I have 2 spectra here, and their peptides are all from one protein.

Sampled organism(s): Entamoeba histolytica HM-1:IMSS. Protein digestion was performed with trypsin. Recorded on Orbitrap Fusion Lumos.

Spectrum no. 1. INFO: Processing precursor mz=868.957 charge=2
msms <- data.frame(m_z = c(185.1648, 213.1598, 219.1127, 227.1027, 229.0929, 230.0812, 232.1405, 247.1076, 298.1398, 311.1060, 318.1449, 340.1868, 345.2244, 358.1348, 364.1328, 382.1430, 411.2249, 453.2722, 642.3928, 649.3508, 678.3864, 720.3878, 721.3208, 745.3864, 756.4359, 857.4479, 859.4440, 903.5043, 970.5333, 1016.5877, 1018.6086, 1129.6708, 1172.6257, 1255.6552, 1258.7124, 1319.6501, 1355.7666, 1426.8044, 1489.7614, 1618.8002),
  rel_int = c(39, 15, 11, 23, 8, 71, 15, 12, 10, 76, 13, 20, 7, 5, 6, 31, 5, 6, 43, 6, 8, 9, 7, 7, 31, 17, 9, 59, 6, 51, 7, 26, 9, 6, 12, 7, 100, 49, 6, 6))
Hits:
  YM(ox)APEILFNPSLIGR - almost certain, 99%
What each peak is: 232.1405 y2, 345.2244 y3, 642.3928 y6, 756.4359 y7, 903.5043 y8, 1016.5877 y9, 1129.6708 y10, 1258.7124 y11, 1355.7666 y12, 678.3864 y12(2+), 1426.8044 y13, 311.1060 b2, 382.1430 b3, 721.3208 b6, 247.1076 b2-CH4SO, 318.1449 b3-CH4SO, 364.1328 b3-H2O, 227.1027 internal-PE, 298.1398 internal-APE, 340.1868 internal-PEI, 411.2249 internal-APEI, 453.2722 internal-PEIL
Probably mixed in: VINNEFGIVEGLM(ox)TTIHATTATQK, charge 3, m/z 868.78; its peaks: 213.1598 b2, 649.3508 y6, 720.3878 y7, 857.4479 y8, 970.5333 y9, 1172.6257 y11, 1489.7614 y14, 1618.8002 y15

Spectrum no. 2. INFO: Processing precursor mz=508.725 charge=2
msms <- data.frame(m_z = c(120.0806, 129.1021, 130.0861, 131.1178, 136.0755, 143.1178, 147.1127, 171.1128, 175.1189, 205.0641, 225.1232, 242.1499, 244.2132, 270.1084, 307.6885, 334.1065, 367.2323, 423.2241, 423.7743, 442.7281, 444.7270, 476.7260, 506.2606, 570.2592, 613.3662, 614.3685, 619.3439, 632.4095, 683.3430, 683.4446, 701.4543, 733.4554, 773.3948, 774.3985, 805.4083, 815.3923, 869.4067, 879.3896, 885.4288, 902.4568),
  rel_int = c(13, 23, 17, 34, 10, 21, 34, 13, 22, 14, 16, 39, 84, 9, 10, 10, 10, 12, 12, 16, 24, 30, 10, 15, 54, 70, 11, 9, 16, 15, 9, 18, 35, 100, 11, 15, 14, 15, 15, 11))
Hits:
  M(ox)GEIM(ox)FEK - almost certain, 99%
What each peak is: 147.1127 y1, 423.2241 y3, 570.2592 y4, 683.3430 y5, 869.4067 y7, 205.0641 b2, 334.1065 b3, 129.1021 y1-H2O, 130.0861 y1-NH3, 506.2606 y4-CH4SO, 619.3439 y5-CH4SO, 805.4083 y7-CH4SO, 270.1084 b3-CH4SO, 476.7260 precursor-CH4SO(2+), 120.0806 imm(F)

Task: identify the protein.
Actin-related protein 2 (EHI_111050, C4M5I6).

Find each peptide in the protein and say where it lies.
MGEIMFEK (117-124), YMAPEILFNPSLIGR (252-266).

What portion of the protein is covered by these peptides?
6% of the protein: 23 of 401 residues.